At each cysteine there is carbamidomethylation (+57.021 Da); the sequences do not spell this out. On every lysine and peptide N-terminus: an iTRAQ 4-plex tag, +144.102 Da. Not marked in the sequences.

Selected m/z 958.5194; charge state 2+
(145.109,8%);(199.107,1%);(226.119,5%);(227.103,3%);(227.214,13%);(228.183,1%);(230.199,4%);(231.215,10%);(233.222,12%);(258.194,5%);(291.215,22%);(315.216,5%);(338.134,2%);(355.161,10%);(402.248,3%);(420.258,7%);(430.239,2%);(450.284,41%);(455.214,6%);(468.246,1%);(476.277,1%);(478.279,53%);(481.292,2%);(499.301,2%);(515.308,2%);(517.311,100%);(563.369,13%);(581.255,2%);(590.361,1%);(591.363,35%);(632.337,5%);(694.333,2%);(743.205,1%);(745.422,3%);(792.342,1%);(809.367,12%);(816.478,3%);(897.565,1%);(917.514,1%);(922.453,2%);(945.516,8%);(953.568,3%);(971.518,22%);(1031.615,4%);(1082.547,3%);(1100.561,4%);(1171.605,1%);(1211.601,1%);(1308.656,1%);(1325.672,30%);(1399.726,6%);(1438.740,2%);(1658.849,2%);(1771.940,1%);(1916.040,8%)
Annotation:
| m/z | ion |
|---|---|
| 145.109 | intact tag |
| 199.107 | internal EP-CO |
| 226.119 | internal PQ |
| 227.103 | internal EP |
| 230.199 | a1 |
| 258.194 | b1 |
| 291.215 | y1 |
| 315.216 | b2 |
| 355.161 | internal PQE |
| 402.248 | y2-H2O |
| 420.258 | y2 |
| 450.284 | a3 |
| 455.214 | internal PELD |
| 468.246 | internal LPQE |
| 478.279 | b3 |
| 499.301 | y3-H2O |
| 517.311 | y3 |
| 563.369 | a4 |
| 581.255 | internal PQEPE |
| 591.363 | b4 |
| 632.337 | y4 |
| 745.422 | y5 |
| 816.478 | b6 |
| 945.516 | b7 |
| 971.518 | y7 |
| 1082.547 | y8-H2O |
| 1100.561 | y8 |
| 1171.605 | b9 |
| 1211.601 | y9-NH3 |
| 1308.656 | y10-NH3 |
| 1325.672 | y10 |
| 1399.726 | b11 |
| 1658.849 | y13 |
| 1916.040 | prec |
Best match: IGYLPQEPELDPEK
Posterior probability: 99%
PTMs: only the fixed ones; Elemental formula: C82[13C]6H138N18[15N]2O27; Explained intensity: 84%; Backbone bonds with an ion: 11 of 13; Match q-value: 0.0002; Precursor neutral mass: 1915.024 Da; Residues the ladder does not order: P5-Q6, P8-E9

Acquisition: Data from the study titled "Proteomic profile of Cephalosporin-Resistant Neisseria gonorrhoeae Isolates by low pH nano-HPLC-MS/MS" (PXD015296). Sample species: Neisseria gonorrhoeae. The sample: material: cells; medium: GC agar; time: 20 h growth; extract: whole-cell lysate, tryptic peptides; itraq channels: reference strain ATCC 49226 (114) and three cephalosporin-resistant clinical isolates (115, 116, 117). The peptides come from proteins digested with trypsin. Data were collected on Q Exactive.